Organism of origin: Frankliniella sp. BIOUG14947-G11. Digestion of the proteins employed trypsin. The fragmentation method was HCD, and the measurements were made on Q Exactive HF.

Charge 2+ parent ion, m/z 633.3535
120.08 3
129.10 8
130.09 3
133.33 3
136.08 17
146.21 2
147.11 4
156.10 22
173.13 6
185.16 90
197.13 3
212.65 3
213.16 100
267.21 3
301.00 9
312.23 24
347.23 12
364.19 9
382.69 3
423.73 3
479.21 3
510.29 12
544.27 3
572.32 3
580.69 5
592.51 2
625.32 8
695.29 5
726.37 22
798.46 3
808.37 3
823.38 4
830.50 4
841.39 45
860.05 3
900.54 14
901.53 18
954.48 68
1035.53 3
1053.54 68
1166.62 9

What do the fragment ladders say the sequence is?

The neutral mass of the precursor (m/z 633.3535, 2+) is 1264.692 Da.

The y series is read from the C-terminus and starts from water plus a proton (19.018):
y1 147.11: +128.09 = K
y ion 347.23: +200.12 = a gap (could be L/I + S, or T + V, in either order)
y ion 510.29: +163.06 = Y
y ion 625.32: +115.03 = D
y ion 726.37: +101.05 = T
y ion 841.39: +115.02 = D
y ion 954.48: +113.09 = L/I
y ion 1053.54: +99.06 = V
y ion 1166.62: +113.08 = L/I
Delta mass, final y ion to intact peptide (MH+): 99.08 = V

b series (read from the N-terminus; start 1.007, a proton):
b2 213.16: +212.15 = a gap (could be L/I + V, in either order)
b3 312.23: +99.07 = V

That gives VLVLDTDY{200.12}K; these steps do not settle the rest. L is written for L/I.

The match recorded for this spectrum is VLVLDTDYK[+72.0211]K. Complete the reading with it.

K[+72.0211] accounts for the 200.12 gap (calc. 200.116).
Total: 1264.691 Da calculated, 1264.692 Da from the precursor.

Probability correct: 90%
Explained peaks: y1-H2O at 129.10; y1-NH3 at 130.09; Y immonium at 136.08; y1 at 147.11; a2 at 185.16; b2 at 213.16; b3 at 312.23; y2 at 347.23; YK[+72.0211] internal at 364.19; DYK[+72.0211] internal at 479.21; y3 at 510.29; y4 at 625.32; y5 at 726.37; y6-H2O at 823.38; y6 at 841.39; y7 at 954.48; y8-H2O at 1035.53; y8 at 1053.54; y9 at 1166.62